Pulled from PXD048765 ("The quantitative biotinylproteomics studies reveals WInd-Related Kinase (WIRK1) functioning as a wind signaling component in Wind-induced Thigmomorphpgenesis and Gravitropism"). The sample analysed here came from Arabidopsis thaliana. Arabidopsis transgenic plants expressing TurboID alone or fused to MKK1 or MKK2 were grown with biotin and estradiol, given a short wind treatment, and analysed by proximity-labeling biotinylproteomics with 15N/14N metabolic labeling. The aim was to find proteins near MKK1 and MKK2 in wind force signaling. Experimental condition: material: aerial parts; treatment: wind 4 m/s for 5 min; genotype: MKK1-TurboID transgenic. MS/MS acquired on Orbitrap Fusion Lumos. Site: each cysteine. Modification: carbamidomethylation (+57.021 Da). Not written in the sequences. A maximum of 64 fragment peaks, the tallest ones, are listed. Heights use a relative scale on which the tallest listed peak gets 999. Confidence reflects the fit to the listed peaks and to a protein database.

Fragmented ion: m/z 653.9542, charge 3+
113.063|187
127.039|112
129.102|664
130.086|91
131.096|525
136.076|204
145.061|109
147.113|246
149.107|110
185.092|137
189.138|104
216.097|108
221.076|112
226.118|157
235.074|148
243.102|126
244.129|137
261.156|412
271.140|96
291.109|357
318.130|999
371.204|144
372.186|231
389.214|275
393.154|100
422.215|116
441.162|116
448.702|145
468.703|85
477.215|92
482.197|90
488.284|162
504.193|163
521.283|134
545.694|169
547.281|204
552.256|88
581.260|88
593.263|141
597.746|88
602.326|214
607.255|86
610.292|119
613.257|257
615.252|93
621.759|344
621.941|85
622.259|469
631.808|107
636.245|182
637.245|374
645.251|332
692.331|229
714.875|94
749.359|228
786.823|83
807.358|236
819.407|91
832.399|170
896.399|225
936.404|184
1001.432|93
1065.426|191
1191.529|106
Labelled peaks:
147.113	y1
261.156	y2
389.214	y3
488.284	y4
602.326	y5
749.359	y6
896.399	y7
448.702	y7++
235.074	b2
593.263	b5
692.331	b6
807.358	b7
936.404	b8
468.703	b8++
129.102	y1-H2O
130.086	y1-NH3
244.129	y2-NH3
371.204	y3-H2O
372.186	y3-NH3
832.399	y7-CH4SO
Assignment: M[+15.9949]STKEVDEQM[+15.9949]M[+15.9949]NVQNK
Match probability: 99%
Mods: oxidation on M1, oxidation on M10 and oxidation on M11
Formula: C76H130N22O32S3
Share of listed intensity explained: 35%
Bond coverage: 12 of 15
Order taken from the database: M1-S2, T3-E5